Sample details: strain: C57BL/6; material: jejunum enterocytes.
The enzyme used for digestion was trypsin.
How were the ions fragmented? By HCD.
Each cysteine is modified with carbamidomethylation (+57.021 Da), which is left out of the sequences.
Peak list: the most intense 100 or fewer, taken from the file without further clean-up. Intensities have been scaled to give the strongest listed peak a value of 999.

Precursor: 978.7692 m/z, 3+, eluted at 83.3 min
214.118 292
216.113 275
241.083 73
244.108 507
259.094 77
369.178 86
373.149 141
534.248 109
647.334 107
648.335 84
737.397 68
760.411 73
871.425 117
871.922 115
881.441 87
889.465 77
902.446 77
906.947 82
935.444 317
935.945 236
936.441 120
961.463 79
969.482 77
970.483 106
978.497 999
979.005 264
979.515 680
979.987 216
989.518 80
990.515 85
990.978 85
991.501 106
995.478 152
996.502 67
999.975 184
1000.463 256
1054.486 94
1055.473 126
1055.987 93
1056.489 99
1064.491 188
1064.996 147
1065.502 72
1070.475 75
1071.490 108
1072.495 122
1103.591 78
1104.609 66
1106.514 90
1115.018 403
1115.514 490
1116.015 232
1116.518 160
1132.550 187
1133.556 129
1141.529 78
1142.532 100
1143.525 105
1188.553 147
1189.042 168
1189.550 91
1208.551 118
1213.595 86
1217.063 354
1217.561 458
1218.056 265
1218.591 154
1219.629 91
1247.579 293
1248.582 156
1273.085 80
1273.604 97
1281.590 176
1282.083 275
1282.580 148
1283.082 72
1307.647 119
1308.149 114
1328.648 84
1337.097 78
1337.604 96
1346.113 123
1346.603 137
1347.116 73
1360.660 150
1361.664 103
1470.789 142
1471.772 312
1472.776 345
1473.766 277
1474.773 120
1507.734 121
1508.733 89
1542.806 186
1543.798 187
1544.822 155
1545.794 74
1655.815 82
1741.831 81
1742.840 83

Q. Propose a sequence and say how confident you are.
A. GWEEGFTEEGASFFIDHNQQTTTFR (confidence 99%)

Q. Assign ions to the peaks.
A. 881.44 y_7; 995.48 y_8 +N; 1132.55 y_9 +H; 1247.58 y_10 +D; 1360.66 y_11 +I; 1507.73 y_12 +F; 1741.83 y_14 +SF; 871.43 y_14++; 906.95 y_15++ +A; 935.44 y_16++ +G; 999.98 y_17++ +E; 1064.49 y_18++ +E; 1115.02 y_19++ +T; 1188.55 y_20++ +F; 1217.06 y_21++ +G; 1281.59 y_22++ +E; 1346.11 y_23++ +E; 244.11 b_2 +GW; 373.15 b_3 +E; 990.98 y_17-H2O++; 1055.47 y_18-H2O++; 1106.51 y_19-NH3++; 1208.55 y_21-NH3++; 1273.09 y_22-NH3++; 1337.10 y_23-H2O++; 216.11 a_2; 241.08 internal EE-H2O; 259.09 internal EE; 871.92 y_14++ M+1; 935.95 y_16++ M+1; 936.44 y_16++ M+2; 1065.00 y_18++ M+1; 1065.50 y_18++ M+2; 1115.51 y_19++ M+1; 1116.02 y_19++ M+2; 1116.52 y_19++ M+3; 1133.56 y_9 M+1; 1217.56 y_21++ M+1; 1218.06 y_21++ M+2; 1248.58 y_10 M+1; 1282.08 y_22++ M+1; 1282.58 y_22++ M+2; 1283.08 y_22++ M+3; 1337.60 y_23-H2O++ M+1; 1346.60 y_23++ M+1; 1347.12 y_23++ M+2; 1361.66 y_11 M+1; 1508.73 y_12 M+1; 1742.84 y_14 M+1